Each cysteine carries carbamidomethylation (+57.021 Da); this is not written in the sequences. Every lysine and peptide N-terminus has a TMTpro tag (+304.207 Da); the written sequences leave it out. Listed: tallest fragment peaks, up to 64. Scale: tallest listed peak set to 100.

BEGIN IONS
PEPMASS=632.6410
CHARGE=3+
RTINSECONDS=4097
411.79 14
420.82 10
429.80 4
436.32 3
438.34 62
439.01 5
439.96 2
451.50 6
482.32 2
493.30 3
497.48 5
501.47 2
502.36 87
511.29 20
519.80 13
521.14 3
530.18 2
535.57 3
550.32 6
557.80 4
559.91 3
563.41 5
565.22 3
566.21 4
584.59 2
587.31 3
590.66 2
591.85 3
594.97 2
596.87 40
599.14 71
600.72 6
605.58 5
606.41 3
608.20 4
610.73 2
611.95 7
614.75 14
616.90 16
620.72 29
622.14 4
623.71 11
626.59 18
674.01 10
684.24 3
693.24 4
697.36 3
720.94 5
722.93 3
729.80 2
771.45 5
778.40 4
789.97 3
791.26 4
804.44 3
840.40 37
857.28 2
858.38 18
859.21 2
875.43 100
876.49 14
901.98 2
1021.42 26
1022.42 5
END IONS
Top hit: SEYSSYPDINFNR, 99%
Precursor error: -0.5 ppm | Share of listed intensity explained: 55% | Bond coverage: 7 of 12 | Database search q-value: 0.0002 | Source protein: Poly(ADP-ribose) glycohydrolase (PARG, Q86W56)
Fragment matches: 436.32 [y3], 438.34 [y7^2+], 493.30 [a2], 502.36 [b6-H2O^2+], 519.80 [y8^2+], 550.32 [y4], 563.41 [y9^2+], 626.59 [parent-H2O^3+], 674.01 [b9^2+], 684.24 [b3], 771.45 [b4], 778.40 [y6], 840.40 [b5-H2O], 858.38 [b5], 859.21 [b5 isotope], 875.43 [y7], 876.49 [y7 isotope], 1021.42 [b6], 1022.42 [b6 isotope]

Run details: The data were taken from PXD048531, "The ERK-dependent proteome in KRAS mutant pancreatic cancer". Organism of origin: Homo sapiens. Experimental condition: material: cultured cells; health: pancreatic ductal adenocarcinoma (KRAS mutant); extract: total peptides (global proteome); multiplexed conditions: SCH772984 1 uM vs vehicle (DMSO), 1 h and 24 h; fraction: 16. The proteins had been digested by trypsin. Fragmentation was carried out by CID, with Orbitrap Fusion Lumos as the instrument. Fragment masses are of low resolution, good to about 0.5 m/z.